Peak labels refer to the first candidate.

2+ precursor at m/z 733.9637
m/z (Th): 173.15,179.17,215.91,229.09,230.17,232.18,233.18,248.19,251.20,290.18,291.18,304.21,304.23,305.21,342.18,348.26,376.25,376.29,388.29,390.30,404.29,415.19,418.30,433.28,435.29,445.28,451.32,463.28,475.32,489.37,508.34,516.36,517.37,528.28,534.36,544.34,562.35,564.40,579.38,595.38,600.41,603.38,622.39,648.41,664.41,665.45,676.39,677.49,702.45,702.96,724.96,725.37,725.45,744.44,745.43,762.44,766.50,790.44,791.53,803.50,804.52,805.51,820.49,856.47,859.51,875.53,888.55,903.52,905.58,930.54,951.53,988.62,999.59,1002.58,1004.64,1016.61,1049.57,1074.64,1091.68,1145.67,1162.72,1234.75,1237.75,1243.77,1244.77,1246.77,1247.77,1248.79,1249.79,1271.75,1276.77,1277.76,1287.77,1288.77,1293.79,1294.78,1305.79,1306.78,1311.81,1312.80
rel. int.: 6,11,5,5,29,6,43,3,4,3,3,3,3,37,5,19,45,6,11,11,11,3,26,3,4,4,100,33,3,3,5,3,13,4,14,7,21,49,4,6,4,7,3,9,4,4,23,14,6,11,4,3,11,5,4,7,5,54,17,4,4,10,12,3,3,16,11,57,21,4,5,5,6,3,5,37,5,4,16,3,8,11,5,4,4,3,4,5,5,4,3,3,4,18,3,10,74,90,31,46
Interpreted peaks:
y(1) +K[TMTpro] 451.32
y(2) +L 564.40
y(3) +L 677.49
y(4) +N 791.53
y(5) +N 905.58
y(6) +V 1004.64
y(7) +S 1091.68
b(1) +[TMTpro]-A 376.25
b(2) +S 463.28
b(3) +V 562.35
b(4) +N 676.39
b(5) +N 790.44
b(6) +L 903.52
b(7) +L 1016.61
y(5)-NH3 888.55
b(2)-H2O 445.28
b(3)-H2O 544.34
b(7)-NH3 999.59
a(1) 348.26
a(2) 435.29
a(3) 534.36
a(4) 648.41
a(5) 762.44
a(6) 875.53
a(7) 988.62
precursor-H2O++ 724.96
precursor-NH3++ 725.45
int NN 229.09
int NNL 342.18
int SVNN 415.19
tag ion 305.21
Putative peptide: [TMTpro]-ASVNNLLK[TMTpro], 0.99
Calculated mass: 1465.9114 Da
Precursor error: +1.0 ppm
Intensity explained: 49%
Stretches of unproven order: none

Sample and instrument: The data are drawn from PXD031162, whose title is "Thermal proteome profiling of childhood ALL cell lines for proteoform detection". Organism: Homo sapiens. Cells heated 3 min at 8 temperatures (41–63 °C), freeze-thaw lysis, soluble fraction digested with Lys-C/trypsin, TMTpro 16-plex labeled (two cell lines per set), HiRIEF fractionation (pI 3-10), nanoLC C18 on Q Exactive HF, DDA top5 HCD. Sample conditions: material: cells; health: childhood B cell precursor acute lymphoblastic leukemia; extract: soluble protein after heat treatment; fraction: 56. Proteins were digested with trypsin. The instrument in this experiment was Q Exactive HF; ions were fragmented by HCD.